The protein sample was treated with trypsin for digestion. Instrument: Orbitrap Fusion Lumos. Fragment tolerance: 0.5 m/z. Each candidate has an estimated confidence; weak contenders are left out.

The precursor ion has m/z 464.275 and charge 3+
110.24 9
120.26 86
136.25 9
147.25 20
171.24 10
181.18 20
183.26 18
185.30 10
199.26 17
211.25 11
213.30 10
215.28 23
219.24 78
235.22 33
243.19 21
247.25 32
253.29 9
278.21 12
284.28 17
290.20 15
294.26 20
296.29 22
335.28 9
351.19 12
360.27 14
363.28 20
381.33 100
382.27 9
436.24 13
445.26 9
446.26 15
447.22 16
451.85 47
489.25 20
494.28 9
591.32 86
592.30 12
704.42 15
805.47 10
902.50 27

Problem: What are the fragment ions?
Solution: {"imm(H)": 110.24, "imm(F)": 120.26, "y1": 147.25, "a2": 219.24, "b2": 247.25, "y2": 284.28, "b6-H2O++": 335.28, "b3": 360.27, "y3-H2O": 363.28, "y3": 381.33, "y3 13C": 382.27, "y8++": 451.85, "b4": 489.25, "y4": 494.28, "y5": 591.32, "y5 13C": 592.30, "y6": 704.42, "y7": 805.47, "y8": 902.50}

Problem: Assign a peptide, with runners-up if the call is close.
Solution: FVLEPTLPLPHK (prob. 0.99)

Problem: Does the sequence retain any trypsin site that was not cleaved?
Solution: No site was missed.

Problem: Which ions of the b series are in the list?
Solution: b2, b3 and b4.